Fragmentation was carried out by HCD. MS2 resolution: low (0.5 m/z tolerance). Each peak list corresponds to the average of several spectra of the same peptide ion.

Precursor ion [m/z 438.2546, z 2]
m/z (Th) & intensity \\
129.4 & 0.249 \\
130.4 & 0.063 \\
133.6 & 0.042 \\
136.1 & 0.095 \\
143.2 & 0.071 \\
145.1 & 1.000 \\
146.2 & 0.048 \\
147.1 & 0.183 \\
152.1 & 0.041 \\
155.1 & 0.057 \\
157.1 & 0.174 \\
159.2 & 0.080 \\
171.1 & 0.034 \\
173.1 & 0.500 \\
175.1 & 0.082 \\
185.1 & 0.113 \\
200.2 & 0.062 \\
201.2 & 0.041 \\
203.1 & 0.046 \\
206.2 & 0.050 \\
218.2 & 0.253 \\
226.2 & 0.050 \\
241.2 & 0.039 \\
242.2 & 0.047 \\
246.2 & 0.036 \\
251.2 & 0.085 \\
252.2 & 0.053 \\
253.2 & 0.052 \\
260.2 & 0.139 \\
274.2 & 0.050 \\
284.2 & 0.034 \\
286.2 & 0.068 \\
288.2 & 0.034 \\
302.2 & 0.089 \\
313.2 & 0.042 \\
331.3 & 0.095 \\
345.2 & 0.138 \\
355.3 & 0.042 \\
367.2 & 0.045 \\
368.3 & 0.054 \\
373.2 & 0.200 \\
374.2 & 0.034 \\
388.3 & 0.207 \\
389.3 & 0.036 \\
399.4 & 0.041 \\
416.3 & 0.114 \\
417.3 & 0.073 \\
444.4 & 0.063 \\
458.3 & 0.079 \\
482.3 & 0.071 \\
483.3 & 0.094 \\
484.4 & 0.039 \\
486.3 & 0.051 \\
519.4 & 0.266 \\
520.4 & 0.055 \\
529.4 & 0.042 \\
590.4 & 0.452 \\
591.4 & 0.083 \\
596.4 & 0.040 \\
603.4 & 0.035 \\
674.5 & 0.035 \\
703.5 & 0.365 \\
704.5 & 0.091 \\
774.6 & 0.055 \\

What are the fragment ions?
y1 at 147.1, y2 at 218.2, y3 at 331.3, y4 at 388.3, y5 at 519.4, y5²⁺ at 260.2, y6 at 590.4, y7 at 703.5, y8 at 774.6, b2 at 173.1, b3 at 286.2, y2-H2O at 200.2, b2-H2O at 155.1, a2 at 145.1, y4 13C at 389.3, y5 13C at 520.4, y6 13C at 591.4, y7 13C at 704.5

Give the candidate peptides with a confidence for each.
TALAMGIAK - confident, 99%

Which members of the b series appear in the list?
b2 and b3.

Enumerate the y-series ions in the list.
y1, y2, y3, y4, y5, y6, y7 and y8.

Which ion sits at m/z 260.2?
The ion y5²⁺ gives the peak at m/z 260.2; it corresponds to the last 5 residues (MGIAK), charge 2+.